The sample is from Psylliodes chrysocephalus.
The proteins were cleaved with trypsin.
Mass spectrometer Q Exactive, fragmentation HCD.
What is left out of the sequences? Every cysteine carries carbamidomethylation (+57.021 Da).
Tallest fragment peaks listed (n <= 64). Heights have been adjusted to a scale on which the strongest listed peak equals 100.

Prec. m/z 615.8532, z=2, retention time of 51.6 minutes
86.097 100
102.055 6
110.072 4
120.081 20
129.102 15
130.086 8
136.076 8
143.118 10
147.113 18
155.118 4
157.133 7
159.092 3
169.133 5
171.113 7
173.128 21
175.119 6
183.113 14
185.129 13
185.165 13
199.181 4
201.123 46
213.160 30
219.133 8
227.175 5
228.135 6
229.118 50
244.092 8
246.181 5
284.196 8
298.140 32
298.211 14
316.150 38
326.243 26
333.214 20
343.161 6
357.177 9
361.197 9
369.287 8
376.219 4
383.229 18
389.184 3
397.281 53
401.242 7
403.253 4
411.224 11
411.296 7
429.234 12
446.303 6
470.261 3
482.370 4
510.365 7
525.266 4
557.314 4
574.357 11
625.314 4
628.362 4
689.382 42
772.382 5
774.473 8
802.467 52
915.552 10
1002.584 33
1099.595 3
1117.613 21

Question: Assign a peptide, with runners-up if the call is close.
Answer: IDSLIDQISVK [99%]

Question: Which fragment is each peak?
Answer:
* 86.097 = L/I immonium
* 129.102 = y1-H2O
* 130.086 = y1-NH3
* 147.113 = y1
* 199.181 = internal LI-CO
* 201.123 = a2
* 227.175 = internal LI
* 229.118 = b2
* 244.092 = internal DQ
* 246.181 = y2
* 298.140 = b3-H2O
* 316.150 = b3
* 333.214 = y3
* 357.177 = internal IDQ
* 401.242 = a4
* 411.224 = b4-H2O
* 429.234 = b4
* 470.261 = internal LIDQ
* 574.357 = y5
* 689.382 = y6
* 802.467 = y7
* 915.552 = y8
* 1002.584 = y9
* 1099.595 = y10-H2O
* 1117.613 = y10

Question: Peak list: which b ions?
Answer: b2, b3 and b4.

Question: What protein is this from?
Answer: PPPDE domain-containing protein (PSYICH_LOCUS9879, A0A9P0GHG8), residues 519 to 529.

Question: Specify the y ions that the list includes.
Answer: y1, y2, y3, y5, y6, y7, y8, y9 and y10.